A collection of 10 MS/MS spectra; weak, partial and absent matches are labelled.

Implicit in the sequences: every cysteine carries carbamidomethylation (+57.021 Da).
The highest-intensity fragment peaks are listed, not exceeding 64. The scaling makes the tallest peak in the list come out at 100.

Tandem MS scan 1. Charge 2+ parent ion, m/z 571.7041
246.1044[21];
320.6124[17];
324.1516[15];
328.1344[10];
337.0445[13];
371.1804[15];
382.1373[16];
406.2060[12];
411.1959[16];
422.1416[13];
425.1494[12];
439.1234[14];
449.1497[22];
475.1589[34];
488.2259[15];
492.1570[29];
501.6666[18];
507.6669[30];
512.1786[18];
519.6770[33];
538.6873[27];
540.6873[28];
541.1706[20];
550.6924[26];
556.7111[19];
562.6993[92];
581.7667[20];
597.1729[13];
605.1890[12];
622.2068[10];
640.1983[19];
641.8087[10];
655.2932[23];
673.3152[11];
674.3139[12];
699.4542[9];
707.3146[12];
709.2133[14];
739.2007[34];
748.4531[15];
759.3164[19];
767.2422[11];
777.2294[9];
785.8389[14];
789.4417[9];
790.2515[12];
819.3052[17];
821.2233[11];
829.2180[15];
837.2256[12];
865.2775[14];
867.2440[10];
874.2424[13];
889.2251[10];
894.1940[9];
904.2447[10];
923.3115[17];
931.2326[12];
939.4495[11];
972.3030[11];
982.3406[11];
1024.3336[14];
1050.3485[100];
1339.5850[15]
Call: NNSGEEFDCA
Assignment confidence: 0.60
Other possibilities: anything else - 0.40
Peaks accounted for:
246.1044[21] <unassigned>;
320.6124[17] <unassigned>;
324.1516[15] <unassigned>;
328.1344[10] <unassigned>;
337.0445[13] <unassigned>;
371.1804[15] <unassigned>;
382.1373[16] <unassigned>;
406.2060[12] <unassigned>;
411.1959[16] <unassigned>;
422.1416[13] <unassigned>;
425.1494[12] <unassigned>;
439.1234[14] <unassigned>;
449.1497[22] <unassigned>;
475.1589[34] <unassigned>;
488.2259[15] <unassigned>;
492.1570[29] <unassigned>;
501.6666[18] <unassigned>;
507.6669[30] <unassigned>;
512.1786[18] <y4>;
519.6770[33] <unassigned>;
538.6873[27] <unassigned>;
540.6873[28] <unassigned>;
541.1706[20] <unassigned>;
550.6924[26] <unassigned>;
556.7111[19] <unassigned>;
562.6993[92] <precursor-H2O^2>;
581.7667[20] <unassigned>;
597.1729[13] <unassigned>;
605.1890[12] <unassigned>;
622.2068[10] <unassigned>;
640.1983[19] <unassigned>;
641.8087[10] <unassigned>;
655.2932[23] <unassigned>;
673.3152[11] <unassigned>;
674.3139[12] <unassigned>;
699.4542[9] <unassigned>;
707.3146[12] <unassigned>;
709.2133[14] <unassigned>;
739.2007[34] <unassigned>;
748.4531[15] <unassigned>;
759.3164[19] <unassigned>;
767.2422[11] <unassigned>;
777.2294[9] <unassigned>;
785.8389[14] <unassigned>;
789.4417[9] <unassigned>;
790.2515[12] <unassigned>;
819.3052[17] <unassigned>;
821.2233[11] <unassigned>;
829.2180[15] <unassigned>;
837.2256[12] <unassigned>;
865.2775[14] <unassigned>;
867.2440[10] <unassigned>;
874.2424[13] <unassigned>;
889.2251[10] <unassigned>;
894.1940[9] <unassigned>;
904.2447[10] <unassigned>;
923.3115[17] <unassigned>;
931.2326[12] <unassigned>;
939.4495[11] <unassigned>;
972.3030[11] <unassigned>;
982.3406[11] <unassigned>;
1024.3336[14] <unassigned>;
1050.3485[100] <unassigned>;
1339.5850[15] <unassigned>

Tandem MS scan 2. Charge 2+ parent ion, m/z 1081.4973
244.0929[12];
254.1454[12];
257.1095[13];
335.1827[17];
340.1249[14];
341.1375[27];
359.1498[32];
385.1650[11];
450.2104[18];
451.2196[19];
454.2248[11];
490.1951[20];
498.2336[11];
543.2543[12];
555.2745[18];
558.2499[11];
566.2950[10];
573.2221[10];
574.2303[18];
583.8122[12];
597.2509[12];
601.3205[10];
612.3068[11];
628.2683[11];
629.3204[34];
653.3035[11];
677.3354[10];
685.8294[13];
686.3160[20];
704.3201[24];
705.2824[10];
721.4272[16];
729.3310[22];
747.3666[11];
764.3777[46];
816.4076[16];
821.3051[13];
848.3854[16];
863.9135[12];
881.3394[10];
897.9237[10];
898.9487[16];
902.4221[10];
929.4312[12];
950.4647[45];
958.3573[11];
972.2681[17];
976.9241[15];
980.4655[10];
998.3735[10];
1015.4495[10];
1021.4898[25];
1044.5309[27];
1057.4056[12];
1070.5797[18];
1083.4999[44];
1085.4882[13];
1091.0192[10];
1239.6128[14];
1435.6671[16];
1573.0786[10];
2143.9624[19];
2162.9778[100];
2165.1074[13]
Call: GETAMTIN(-nh3)GPWAWSNIDTSK
Assignment confidence: 0.35
Other possibilities: anything else - 0.65
Peaks accounted for:
244.0929[12] <unassigned>;
254.1454[12] <unassigned>;
257.1095[13] <unassigned>;
335.1827[17] <unassigned>;
340.1249[14] <unassigned>;
341.1375[27] <unassigned>;
359.1498[32] <b4>;
385.1650[11] <unassigned>;
450.2104[18] <unassigned>;
451.2196[19] <unassigned>;
454.2248[11] <unassigned>;
490.1951[20] <b5>;
498.2336[11] <unassigned>;
543.2543[12] <unassigned>;
555.2745[18] <unassigned>;
558.2499[11] <unassigned>;
566.2950[10] <unassigned>;
573.2221[10] <unassigned>;
574.2303[18] <unassigned>;
583.8122[12] <unassigned>;
597.2509[12] <unassigned>;
601.3205[10] <unassigned>;
612.3068[11] <unassigned>;
628.2683[11] <unassigned>;
629.3204[34] <unassigned>;
653.3035[11] <unassigned>;
677.3354[10] <y6>;
685.8294[13] <unassigned>;
686.3160[20] <b7-H2O>;
704.3201[24] <b7>;
705.2824[10] <unassigned>;
721.4272[16] <unassigned>;
729.3310[22] <unassigned>;
747.3666[11] <y7-NH3>;
764.3777[46] <y7>;
816.4076[16] <unassigned>;
821.3051[13] <unassigned>;
848.3854[16] <unassigned>;
863.9135[12] <unassigned>;
881.3394[10] <unassigned>;
897.9237[10] <unassigned>;
898.9487[16] <unassigned>;
902.4221[10] <y16^2>;
929.4312[12] <y17-NH3^2>;
950.4647[45] <y8>;
958.3573[11] <unassigned>;
972.2681[17] <unassigned>;
976.9241[15] <unassigned>;
980.4655[10] <unassigned>;
998.3735[10] <unassigned>;
1015.4495[10] <unassigned>;
1021.4898[25] <y9>;
1044.5309[27] <unassigned>;
1057.4056[12] <unassigned>;
1070.5797[18] <unassigned>;
1083.4999[44] <unassigned>;
1085.4882[13] <unassigned>;
1091.0192[10] <unassigned>;
1239.6128[14] <unassigned>;
1435.6671[16] <unassigned>;
1573.0786[10] <unassigned>;
2143.9624[19] <unassigned>;
2162.9778[100] <unassigned>;
2165.1074[13] <unassigned>

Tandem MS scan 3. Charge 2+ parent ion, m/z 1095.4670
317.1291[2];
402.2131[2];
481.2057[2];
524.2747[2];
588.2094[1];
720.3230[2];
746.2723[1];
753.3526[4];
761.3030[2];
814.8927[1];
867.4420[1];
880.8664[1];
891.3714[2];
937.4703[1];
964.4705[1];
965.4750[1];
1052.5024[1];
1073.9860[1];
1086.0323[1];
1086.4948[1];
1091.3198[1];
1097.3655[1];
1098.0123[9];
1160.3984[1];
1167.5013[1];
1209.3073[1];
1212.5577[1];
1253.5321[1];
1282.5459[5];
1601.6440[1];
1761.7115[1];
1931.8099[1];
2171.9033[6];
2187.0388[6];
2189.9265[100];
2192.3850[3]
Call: VCGLCGNFDDN(deam)AINDFTTR
Assignment confidence: 0.90
PTMs: deamidation on N11
Calculated monoisotopic mass: 2188.9154 Da
Peaks accounted for:
317.1291[2] <b3>;
402.2131[2] <unassigned>;
481.2057[2] <unassigned>;
524.2747[2] <y4>;
588.2094[1] <unassigned>;
720.3230[2] <unassigned>;
746.2723[1] <unassigned>;
753.3526[4] <y6>;
761.3030[2] <b7>;
814.8927[1] <unassigned>;
867.4420[1] <unassigned>;
880.8664[1] <y15^2>;
891.3714[2] <unassigned>;
937.4703[1] <y8>;
964.4705[1] <unassigned>;
965.4750[1] <unassigned>;
1052.5024[1] <y9>;
1073.9860[1] <unassigned>;
1086.0323[1] <unassigned>;
1086.4948[1] <unassigned>;
1091.3198[1] <unassigned>;
1097.3655[1] <unassigned>;
1098.0123[9] <unassigned>;
1160.3984[1] <unassigned>;
1167.5013[1] <unassigned>;
1209.3073[1] <unassigned>;
1212.5577[1] <unassigned>;
1253.5321[1] <unassigned>;
1282.5459[5] <y11>;
1601.6440[1] <unassigned>;
1761.7115[1] <unassigned>;
1931.8099[1] <unassigned>;
2171.9033[6] <unassigned>;
2187.0388[6] <unassigned>;
2189.9265[100] <precursor>;
2192.3850[3] <unassigned>

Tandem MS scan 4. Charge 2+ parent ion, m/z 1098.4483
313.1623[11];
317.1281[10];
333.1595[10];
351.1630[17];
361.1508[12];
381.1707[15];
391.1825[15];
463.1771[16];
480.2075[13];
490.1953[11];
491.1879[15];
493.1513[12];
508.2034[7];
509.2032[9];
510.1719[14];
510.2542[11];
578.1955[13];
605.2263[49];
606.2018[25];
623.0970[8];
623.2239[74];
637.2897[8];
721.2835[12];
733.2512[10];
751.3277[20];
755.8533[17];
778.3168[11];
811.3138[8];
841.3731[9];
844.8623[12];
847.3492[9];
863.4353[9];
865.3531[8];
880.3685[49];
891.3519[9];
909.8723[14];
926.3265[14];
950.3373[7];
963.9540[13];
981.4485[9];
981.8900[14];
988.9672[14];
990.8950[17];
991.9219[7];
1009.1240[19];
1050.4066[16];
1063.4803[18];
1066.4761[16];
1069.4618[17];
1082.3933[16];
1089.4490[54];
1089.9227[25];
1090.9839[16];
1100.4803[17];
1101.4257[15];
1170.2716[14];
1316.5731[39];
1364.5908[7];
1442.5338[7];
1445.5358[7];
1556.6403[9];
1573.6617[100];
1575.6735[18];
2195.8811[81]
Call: NTYEDPCSYSVENEN(deam)FAR
Assignment confidence: 0.80
Other possibilities: anything else - 0.20
Peaks accounted for:
313.1623[11] <unassigned>;
317.1281[10] <unassigned>;
333.1595[10] <unassigned>;
351.1630[17] <a3>;
361.1508[12] <b3-H2O>;
381.1707[15] <unassigned>;
391.1825[15] <unassigned>;
463.1771[16] <internal EN(deam)FA>;
480.2075[13] <a4>;
490.1953[11] <b4-H2O>;
491.1879[15] <unassigned>;
493.1513[12] <unassigned>;
508.2034[7] <b4>;
509.2032[9] <unassigned>;
510.1719[14] <unassigned>;
510.2542[11] <unassigned>;
578.1955[13] <unassigned>;
605.2263[49] <b5-H2O>;
606.2018[25] <b5-NH3>;
623.0970[8] <unassigned>;
623.2239[74] <b5>;
637.2897[8] <y5>;
721.2835[12] <unassigned>;
733.2512[10] <unassigned>;
751.3277[20] <y6>;
755.8533[17] <unassigned>;
778.3168[11] <y13-H2O^2>;
811.3138[8] <unassigned>;
841.3731[9] <unassigned>;
844.8623[12] <y14^2>;
847.3492[9] <unassigned>;
863.4353[9] <unassigned>;
865.3531[8] <unassigned>;
880.3685[49] <y7>;
891.3519[9] <unassigned>;
909.8723[14] <unassigned>;
926.3265[14] <unassigned>;
950.3373[7] <b8-NH3>;
963.9540[13] <unassigned>;
981.4485[9] <unassigned>;
981.8900[14] <y16-H2O^2>;
988.9672[14] <unassigned>;
990.8950[17] <y16^2>;
991.9219[7] <unassigned>;
1009.1240[19] <unassigned>;
1050.4066[16] <unassigned>;
1063.4803[18] <unassigned>;
1066.4761[16] <y9>;
1069.4618[17] <unassigned>;
1082.3933[16] <unassigned>;
1089.4490[54] <precursor-H2O^2>;
1089.9227[25] <precursor-NH3^2>;
1090.9839[16] <unassigned>;
1100.4803[17] <unassigned>;
1101.4257[15] <unassigned>;
1170.2716[14] <unassigned>;
1316.5731[39] <y11>;
1364.5908[7] <unassigned>;
1442.5338[7] <unassigned>;
1445.5358[7] <b12>;
1556.6403[9] <y13-NH3>;
1573.6617[100] <y13>;
1575.6735[18] <unassigned>;
2195.8811[81] <precursor>

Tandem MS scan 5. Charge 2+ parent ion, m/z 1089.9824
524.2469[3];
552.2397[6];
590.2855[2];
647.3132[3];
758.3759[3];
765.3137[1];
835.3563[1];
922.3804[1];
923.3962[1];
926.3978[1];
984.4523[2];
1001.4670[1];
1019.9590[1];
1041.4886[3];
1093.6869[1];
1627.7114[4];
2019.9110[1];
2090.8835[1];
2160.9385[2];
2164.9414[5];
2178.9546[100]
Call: PYSGFPDASSEGPEPTQGEAR
Assignment confidence: 0.90
PTMs: none
Calculated monoisotopic mass: 2177.9502 Da
Peaks accounted for:
524.2469[3] <a5>;
552.2397[6] <b5>;
590.2855[2] <unassigned>;
647.3132[3] <unassigned>;
758.3759[3] <y7>;
765.3137[1] <unassigned>;
835.3563[1] <b8>;
922.3804[1] <b9>;
923.3962[1] <unassigned>;
926.3978[1] <unassigned>;
984.4523[2] <y9>;
1001.4670[1] <unassigned>;
1019.9590[1] <unassigned>;
1041.4886[3] <y10>;
1093.6869[1] <unassigned>;
1627.7114[4] <y16>;
2019.9110[1] <unassigned>;
2090.8835[1] <unassigned>;
2160.9385[2] <unassigned>;
2164.9414[5] <unassigned>;
2178.9546[100] <precursor>

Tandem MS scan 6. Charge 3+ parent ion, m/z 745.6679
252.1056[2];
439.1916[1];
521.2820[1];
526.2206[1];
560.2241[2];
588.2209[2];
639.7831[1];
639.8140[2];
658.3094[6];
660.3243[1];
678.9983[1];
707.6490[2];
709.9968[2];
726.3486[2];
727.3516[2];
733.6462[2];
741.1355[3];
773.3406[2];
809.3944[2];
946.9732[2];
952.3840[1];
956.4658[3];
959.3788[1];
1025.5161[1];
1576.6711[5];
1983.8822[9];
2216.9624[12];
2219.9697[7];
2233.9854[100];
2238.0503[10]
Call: NHAVVCQGCHNAIDPEEQR selected as M+1
Assignment confidence: 0.60
Other possibilities: anything else - 0.40
Peaks accounted for:
252.1056[2] <b2>;
439.1916[1] <unassigned>;
521.2820[1] <b5>;
526.2206[1] <unassigned>;
560.2241[2] <unassigned>;
588.2209[2] <unassigned>;
639.7831[1] <unassigned>;
639.8140[2] <unassigned>;
658.3094[6] <y5>;
660.3243[1] <unassigned>;
678.9983[1] <unassigned>;
707.6490[2] <unassigned>;
709.9968[2] <unassigned>;
726.3486[2] <unassigned>;
727.3516[2] <unassigned>;
733.6462[2] <unassigned>;
741.1355[3] <unassigned>;
773.3406[2] <y6>;
809.3944[2] <unassigned>;
946.9732[2] <unassigned>;
952.3840[1] <unassigned>;
956.4658[3] <unassigned>;
959.3788[1] <unassigned>;
1025.5161[1] <unassigned>;
1576.6711[5] <b14>;
1983.8822[9] <unassigned>;
2216.9624[12] <unassigned>;
2219.9697[7] <unassigned>;
2233.9854[100] <precursor>;
2238.0503[10] <unassigned>

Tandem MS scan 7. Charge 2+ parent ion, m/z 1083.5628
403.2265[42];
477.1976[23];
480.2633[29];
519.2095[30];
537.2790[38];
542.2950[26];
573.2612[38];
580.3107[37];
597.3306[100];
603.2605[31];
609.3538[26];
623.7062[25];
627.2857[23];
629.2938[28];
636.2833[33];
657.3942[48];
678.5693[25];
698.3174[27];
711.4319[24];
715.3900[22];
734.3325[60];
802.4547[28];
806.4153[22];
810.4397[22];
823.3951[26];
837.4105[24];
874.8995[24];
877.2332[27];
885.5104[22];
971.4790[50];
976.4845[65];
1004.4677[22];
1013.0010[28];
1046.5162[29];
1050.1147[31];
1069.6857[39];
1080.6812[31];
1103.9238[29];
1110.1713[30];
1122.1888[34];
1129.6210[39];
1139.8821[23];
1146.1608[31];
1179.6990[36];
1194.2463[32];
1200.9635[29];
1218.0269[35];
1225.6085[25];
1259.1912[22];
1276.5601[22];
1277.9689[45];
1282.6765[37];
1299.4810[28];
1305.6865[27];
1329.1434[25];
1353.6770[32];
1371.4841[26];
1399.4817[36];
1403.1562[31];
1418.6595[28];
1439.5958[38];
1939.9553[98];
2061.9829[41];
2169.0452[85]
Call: PVQGVAYTRFALMDEQGKR
Assignment confidence: 0.15
Other possibilities: LLPSFVSSEN(deam)AFYLPPDLR - 0.10; anything else - 0.75
Another sequence also explains some of the peaks.
Peaks accounted for (top candidate):
403.2265[42] <unassigned>;
477.1976[23] <unassigned>;
480.2633[29] <unassigned>;
519.2095[30] <unassigned>;
537.2790[38] <unassigned>;
542.2950[26] <unassigned>;
573.2612[38] <unassigned>;
580.3107[37] <unassigned>;
597.3306[100] <unassigned>;
603.2605[31] <unassigned>;
609.3538[26] <unassigned>;
623.7062[25] <unassigned>;
627.2857[23] <unassigned>;
629.2938[28] <unassigned>;
636.2833[33] <unassigned>;
657.3942[48] <unassigned>;
678.5693[25] <unassigned>;
698.3174[27] <unassigned>;
711.4319[24] <unassigned>;
715.3900[22] <b7>;
734.3325[60] <unassigned>;
802.4547[28] <unassigned>;
806.4153[22] <unassigned>;
810.4397[22] <unassigned>;
823.3951[26] <unassigned>;
837.4105[24] <unassigned>;
874.8995[24] <unassigned>;
877.2332[27] <unassigned>;
885.5104[22] <unassigned>;
971.4790[50] <unassigned>;
976.4845[65] <y8>;
1004.4677[22] <unassigned>;
1013.0010[28] <unassigned>;
1046.5162[29] <unassigned>;
1050.1147[31] <unassigned>;
1069.6857[39] <unassigned>;
1080.6812[31] <unassigned>;
1103.9238[29] <unassigned>;
1110.1713[30] <unassigned>;
1122.1888[34] <unassigned>;
1129.6210[39] <unassigned>;
1139.8821[23] <unassigned>;
1146.1608[31] <unassigned>;
1179.6990[36] <unassigned>;
1194.2463[32] <unassigned>;
1200.9635[29] <unassigned>;
1218.0269[35] <unassigned>;
1225.6085[25] <unassigned>;
1259.1912[22] <unassigned>;
1276.5601[22] <unassigned>;
1277.9689[45] <unassigned>;
1282.6765[37] <unassigned>;
1299.4810[28] <unassigned>;
1305.6865[27] <unassigned>;
1329.1434[25] <unassigned>;
1353.6770[32] <unassigned>;
1371.4841[26] <unassigned>;
1399.4817[36] <unassigned>;
1403.1562[31] <unassigned>;
1418.6595[28] <unassigned>;
1439.5958[38] <unassigned>;
1939.9553[98] <unassigned>;
2061.9829[41] <unassigned>;
2169.0452[85] <unassigned>

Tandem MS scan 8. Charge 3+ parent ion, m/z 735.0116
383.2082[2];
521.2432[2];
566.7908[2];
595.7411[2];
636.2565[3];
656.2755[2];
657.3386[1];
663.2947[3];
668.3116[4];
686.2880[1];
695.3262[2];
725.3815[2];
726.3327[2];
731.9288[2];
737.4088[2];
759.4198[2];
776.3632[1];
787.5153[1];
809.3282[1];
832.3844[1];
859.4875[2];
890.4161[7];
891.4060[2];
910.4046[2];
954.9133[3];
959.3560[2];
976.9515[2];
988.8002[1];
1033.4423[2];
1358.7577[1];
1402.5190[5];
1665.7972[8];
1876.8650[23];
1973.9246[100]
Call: TQPPDLIQWAAEYFGAMSR + a sodium ion in place of a proton (+21.982 Da) (site open)
Assignment confidence: 0.40
Other possibilities: anything else - 0.60
Peaks accounted for:
383.2082[2] <unassigned>;
521.2432[2] <y5>;
566.7908[2] <unassigned>;
595.7411[2] <unassigned>;
636.2565[3] <unassigned>;
656.2755[2] <unassigned>;
657.3386[1] <unassigned>;
663.2947[3] <unassigned>;
668.3116[4] <y6>;
686.2880[1] <unassigned>;
695.3262[2] <unassigned>;
725.3815[2] <unassigned>;
726.3327[2] <unassigned>;
731.9288[2] <unassigned>;
737.4088[2] <unassigned>;
759.4198[2] <unassigned>;
776.3632[1] <y13^2>;
787.5153[1] <unassigned>;
809.3282[1] <unassigned>;
832.3844[1] <unassigned>;
859.4875[2] <unassigned>;
890.4161[7] <y15^2>;
891.4060[2] <unassigned>;
910.4046[2] <unassigned>;
954.9133[3] <unassigned>;
959.3560[2] <unassigned>;
976.9515[2] <unassigned>;
988.8002[1] <unassigned>;
1033.4423[2] <unassigned>;
1358.7577[1] <unassigned>;
1402.5190[5] <unassigned>;
1665.7972[8] <unassigned>;
1876.8650[23] <y16>;
1973.9246[100] <y17>

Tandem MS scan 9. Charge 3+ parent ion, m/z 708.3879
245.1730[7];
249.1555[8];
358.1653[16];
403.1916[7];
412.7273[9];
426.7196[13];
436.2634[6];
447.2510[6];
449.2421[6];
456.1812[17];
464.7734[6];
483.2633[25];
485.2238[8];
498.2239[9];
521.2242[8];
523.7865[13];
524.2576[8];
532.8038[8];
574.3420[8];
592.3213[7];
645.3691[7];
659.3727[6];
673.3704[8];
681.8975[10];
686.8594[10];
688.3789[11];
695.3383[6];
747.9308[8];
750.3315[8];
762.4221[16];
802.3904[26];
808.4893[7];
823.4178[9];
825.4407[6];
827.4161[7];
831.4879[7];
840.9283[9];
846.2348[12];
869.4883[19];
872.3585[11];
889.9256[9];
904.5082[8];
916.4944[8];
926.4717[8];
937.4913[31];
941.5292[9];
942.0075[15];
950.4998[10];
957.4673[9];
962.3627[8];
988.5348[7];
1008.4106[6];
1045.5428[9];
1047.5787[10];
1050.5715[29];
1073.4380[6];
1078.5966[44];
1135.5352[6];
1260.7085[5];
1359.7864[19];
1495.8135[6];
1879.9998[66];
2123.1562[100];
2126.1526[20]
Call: none found

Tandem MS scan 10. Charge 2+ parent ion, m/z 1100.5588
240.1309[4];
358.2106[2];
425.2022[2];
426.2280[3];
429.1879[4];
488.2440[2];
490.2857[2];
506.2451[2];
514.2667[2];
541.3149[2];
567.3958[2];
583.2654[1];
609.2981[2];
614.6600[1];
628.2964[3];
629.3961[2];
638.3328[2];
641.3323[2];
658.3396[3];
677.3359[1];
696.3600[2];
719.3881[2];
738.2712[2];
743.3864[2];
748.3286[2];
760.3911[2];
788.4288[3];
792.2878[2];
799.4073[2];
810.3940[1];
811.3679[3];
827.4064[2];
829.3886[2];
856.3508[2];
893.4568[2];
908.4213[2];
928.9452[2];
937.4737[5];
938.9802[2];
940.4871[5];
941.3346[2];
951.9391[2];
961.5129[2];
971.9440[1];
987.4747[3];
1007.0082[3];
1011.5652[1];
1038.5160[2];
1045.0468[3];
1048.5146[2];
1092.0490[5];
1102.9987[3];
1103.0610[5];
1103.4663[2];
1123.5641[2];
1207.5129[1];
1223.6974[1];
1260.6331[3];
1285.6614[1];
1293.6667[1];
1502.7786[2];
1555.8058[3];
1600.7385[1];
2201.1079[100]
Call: N(deam)LVWNAGALHYSDEVEIIR
Assignment confidence: 0.50
Other possibilities: NLVWN(deam)AGALHYSDEVEIIR - 0.10; anything else - 0.40
Too few site-determining ions to place the modification firmly.
Peaks accounted for (top candidate):
240.1309[4] <unassigned>;
358.2106[2] <unassigned>;
425.2022[2] <unassigned>;
426.2280[3] <unassigned>;
429.1879[4] <unassigned>;
488.2440[2] <unassigned>;
490.2857[2] <unassigned>;
506.2451[2] <unassigned>;
514.2667[2] <b4>;
541.3149[2] <unassigned>;
567.3958[2] <unassigned>;
583.2654[1] <unassigned>;
609.2981[2] <unassigned>;
614.6600[1] <unassigned>;
628.2964[3] <unassigned>;
629.3961[2] <y5>;
638.3328[2] <unassigned>;
641.3323[2] <unassigned>;
658.3396[3] <unassigned>;
677.3359[1] <unassigned>;
696.3600[2] <unassigned>;
719.3881[2] <unassigned>;
738.2712[2] <unassigned>;
743.3864[2] <unassigned>;
748.3286[2] <unassigned>;
760.3911[2] <unassigned>;
788.4288[3] <unassigned>;
792.2878[2] <unassigned>;
799.4073[2] <a8>;
810.3940[1] <unassigned>;
811.3679[3] <unassigned>;
827.4064[2] <b8>;
829.3886[2] <unassigned>;
856.3508[2] <unassigned>;
893.4568[2] <unassigned>;
908.4213[2] <unassigned>;
928.9452[2] <unassigned>;
937.4737[5] <unassigned>;
938.9802[2] <unassigned>;
940.4871[5] <b9>;
941.3346[2] <unassigned>;
951.9391[2] <unassigned>;
961.5129[2] <unassigned>;
971.9440[1] <unassigned>;
987.4747[3] <unassigned>;
1007.0082[3] <unassigned>;
1011.5652[1] <unassigned>;
1038.5160[2] <unassigned>;
1045.0468[3] <unassigned>;
1048.5146[2] <unassigned>;
1092.0490[5] <precursor-NH3^2>;
1102.9987[3] <unassigned>;
1103.0610[5] <unassigned>;
1103.4663[2] <unassigned>;
1123.5641[2] <y9>;
1207.5129[1] <unassigned>;
1223.6974[1] <unassigned>;
1260.6331[3] <y10>;
1285.6614[1] <unassigned>;
1293.6667[1] <unassigned>;
1502.7786[2] <unassigned>;
1555.8058[3] <unassigned>;
1600.7385[1] <unassigned>;
2201.1079[100] <unassigned>

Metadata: Source organism: Mus musculus. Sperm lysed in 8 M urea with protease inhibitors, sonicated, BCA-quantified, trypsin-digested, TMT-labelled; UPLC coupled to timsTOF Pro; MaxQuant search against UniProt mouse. Peptides were produced with trypsin as the protease. Data were collected on timsTOF Pro. Fragment peaks have been charge-reduced to 1+ wherever their charge could be determined.